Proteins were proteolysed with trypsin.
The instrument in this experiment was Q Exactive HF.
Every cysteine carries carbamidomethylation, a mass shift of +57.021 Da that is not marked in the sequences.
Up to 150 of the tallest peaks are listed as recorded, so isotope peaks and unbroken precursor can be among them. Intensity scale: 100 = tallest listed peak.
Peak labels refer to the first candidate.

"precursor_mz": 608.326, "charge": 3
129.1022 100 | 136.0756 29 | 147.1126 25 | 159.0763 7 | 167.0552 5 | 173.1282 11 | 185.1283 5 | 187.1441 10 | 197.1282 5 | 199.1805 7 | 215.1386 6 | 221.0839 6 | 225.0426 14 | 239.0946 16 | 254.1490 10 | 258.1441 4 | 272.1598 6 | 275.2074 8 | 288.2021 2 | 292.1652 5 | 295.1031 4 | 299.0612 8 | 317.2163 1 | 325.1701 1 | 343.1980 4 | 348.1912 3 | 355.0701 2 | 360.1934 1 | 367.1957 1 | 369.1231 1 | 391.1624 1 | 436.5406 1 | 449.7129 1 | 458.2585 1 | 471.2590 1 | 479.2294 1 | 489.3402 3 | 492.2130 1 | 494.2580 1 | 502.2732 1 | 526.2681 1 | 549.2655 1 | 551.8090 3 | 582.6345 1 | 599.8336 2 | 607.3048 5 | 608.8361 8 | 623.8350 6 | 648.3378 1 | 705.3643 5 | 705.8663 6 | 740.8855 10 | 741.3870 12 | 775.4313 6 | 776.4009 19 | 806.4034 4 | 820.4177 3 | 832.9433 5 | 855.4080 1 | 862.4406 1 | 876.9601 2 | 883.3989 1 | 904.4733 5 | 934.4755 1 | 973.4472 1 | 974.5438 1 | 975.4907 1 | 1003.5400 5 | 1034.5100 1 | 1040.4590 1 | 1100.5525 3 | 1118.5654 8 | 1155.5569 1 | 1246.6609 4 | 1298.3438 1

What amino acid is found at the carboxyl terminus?
K = lysine.

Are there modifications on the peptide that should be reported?
No.

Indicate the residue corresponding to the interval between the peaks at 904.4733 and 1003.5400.
Peak-to-peak difference 99.0667; matches valine (V), residue mass 99.0684.

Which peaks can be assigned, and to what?
129.1022: y1-H2O, 136.0756: immonium Y, 147.1126: y1, 159.0763: b2, 254.1490: b3-H2O, 272.1598: b3, 275.2074: y2, 343.1980: b4, 458.2585: internal DTLK, 489.3402: y4, 502.2732: y9^2, 623.8350: y11^2, 705.3643: y12^2, 705.8663: y12^2 13C, 740.8855: y13^2, 741.3870: y13^2 13C, 775.4313: y7, 776.4009: y14^2, 820.4177: b8, 832.9433: y15^2, 904.4733: y8, 1003.5400: y9, 1100.5525: y10-H2O, 1118.5654: y10, 1246.6609: y11

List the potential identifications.
ASIAAYKDVEGNDTLKK
Probability: 0.99

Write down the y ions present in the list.
y1, y2, y4, y7, y8, y9, y10, y11, y12, y13, y14 and y15.

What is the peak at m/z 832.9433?
The peak at m/z 832.9433 belongs to y15^2, i.e. the last 15 residues (IAAYKDVEGNDTLKK), charge 2+.

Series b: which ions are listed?
b2, b3, b4 and b8.

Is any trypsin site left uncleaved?
2 missed, following K7 and K16.